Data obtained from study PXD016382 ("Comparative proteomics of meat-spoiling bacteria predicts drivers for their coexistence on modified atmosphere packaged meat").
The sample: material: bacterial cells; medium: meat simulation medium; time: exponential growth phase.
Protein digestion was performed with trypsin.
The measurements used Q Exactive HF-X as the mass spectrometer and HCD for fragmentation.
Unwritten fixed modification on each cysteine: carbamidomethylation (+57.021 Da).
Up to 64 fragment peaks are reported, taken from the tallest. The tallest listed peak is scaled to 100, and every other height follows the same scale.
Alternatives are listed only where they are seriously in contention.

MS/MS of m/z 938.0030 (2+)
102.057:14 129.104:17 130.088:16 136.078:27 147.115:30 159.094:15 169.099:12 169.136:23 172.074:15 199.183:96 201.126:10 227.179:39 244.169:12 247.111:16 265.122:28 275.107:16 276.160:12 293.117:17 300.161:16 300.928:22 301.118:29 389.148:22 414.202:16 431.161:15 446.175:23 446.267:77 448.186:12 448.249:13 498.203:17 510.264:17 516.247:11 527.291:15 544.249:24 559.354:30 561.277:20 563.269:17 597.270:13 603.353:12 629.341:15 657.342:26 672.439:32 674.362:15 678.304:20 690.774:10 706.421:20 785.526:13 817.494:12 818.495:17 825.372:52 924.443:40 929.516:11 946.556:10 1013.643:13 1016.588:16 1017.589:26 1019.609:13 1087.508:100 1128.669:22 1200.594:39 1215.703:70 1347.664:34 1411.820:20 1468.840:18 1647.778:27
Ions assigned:
m/z 102.057: a1
m/z 129.104: y1-H2O
m/z 130.088: y1-NH3
m/z 136.078: imm(Y)
m/z 147.115: y1
m/z 265.122: a2
m/z 275.107: b2-H2O
m/z 276.160: y2
m/z 293.117: b2
m/z 300.161: GLE internal
m/z 389.148: b3-H2O
m/z 446.175: b4-H2O
m/z 446.267: y4
m/z 559.354: y5
m/z 672.439: y6
m/z 706.421: y13++
m/z 785.526: y7
m/z 1013.643: y9
m/z 1128.669: y10
m/z 1215.703: y11
m/z 1411.820: y13
m/z 1468.840: y14
Rank 1: EYNGPVSDDLLLIGLEK (99%)
PTMs: none
Calculated monoisotopic mass: 1873.9673 Da
Precursor error: +12.9 ppm
Intensity explained: 36%
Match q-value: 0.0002
Order not fixed by the main ion series: E1-Y2, P5-V6, D9-L10, G14-L15
Probably co-isolated: IIGNEFIYVFDDEATK, charge 2, m/z 937.48; its peaks: b2 227.179, y4 448.249, b5 527.291, b6 674.362, y6 678.304, y7 825.372, y8 924.443, y9 1087.508, y10 1200.594, y11 1347.664, y14 1647.778